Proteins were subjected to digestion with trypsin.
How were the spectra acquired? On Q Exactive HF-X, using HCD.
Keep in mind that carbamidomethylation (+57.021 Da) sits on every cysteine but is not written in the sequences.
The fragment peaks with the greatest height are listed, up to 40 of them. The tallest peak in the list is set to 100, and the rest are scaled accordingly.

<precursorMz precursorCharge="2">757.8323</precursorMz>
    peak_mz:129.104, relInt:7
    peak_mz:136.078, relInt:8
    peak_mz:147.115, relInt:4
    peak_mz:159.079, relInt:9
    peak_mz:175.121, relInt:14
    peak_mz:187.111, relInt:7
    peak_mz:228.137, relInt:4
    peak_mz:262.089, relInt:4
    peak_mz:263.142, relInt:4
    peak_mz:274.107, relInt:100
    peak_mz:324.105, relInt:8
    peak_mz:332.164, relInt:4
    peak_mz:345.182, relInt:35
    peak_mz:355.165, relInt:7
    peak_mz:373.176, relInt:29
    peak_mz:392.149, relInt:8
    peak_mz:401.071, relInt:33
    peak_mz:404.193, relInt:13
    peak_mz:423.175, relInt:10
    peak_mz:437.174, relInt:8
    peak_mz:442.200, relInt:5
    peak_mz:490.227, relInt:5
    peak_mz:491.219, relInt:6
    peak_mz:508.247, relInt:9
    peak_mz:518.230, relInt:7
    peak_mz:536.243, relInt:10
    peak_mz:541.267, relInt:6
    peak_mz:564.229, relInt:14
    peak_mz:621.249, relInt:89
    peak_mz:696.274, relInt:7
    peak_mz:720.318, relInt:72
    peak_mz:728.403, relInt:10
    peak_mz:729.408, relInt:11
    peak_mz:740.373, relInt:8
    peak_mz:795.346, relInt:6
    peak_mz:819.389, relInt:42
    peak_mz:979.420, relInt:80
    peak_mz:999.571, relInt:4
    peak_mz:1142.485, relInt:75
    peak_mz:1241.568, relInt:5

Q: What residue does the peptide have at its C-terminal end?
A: Arginine, symbol R.

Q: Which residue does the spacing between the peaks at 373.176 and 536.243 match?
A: Delta = 163.067; match: tyrosine (Y) (residue mass 163.063).

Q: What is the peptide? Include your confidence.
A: TGDVYCVVGCGGDR
Confidence in the match: 0.99
Other contenders: nothing close

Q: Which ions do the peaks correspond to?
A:
* 175.12 = y1
* 404.19 = y4
* 564.23 = y5
* 621.25 = y6
* 720.32 = y7
* 819.39 = y8
* 979.42 = y9
* 1142.49 = y10
* 159.08 = b2
* 274.11 = b3
* 373.18 = b4
* 536.24 = b5
* 696.27 = b6
* 795.35 = b7
* 355.17 = b4-H2O
* 518.23 = b5-H2O
* 345.18 = a4
* 508.25 = a5
* 263.14 = int VY
* 324.11 = int YC
* 423.18 = int VYC
* 136.08 = immonium Y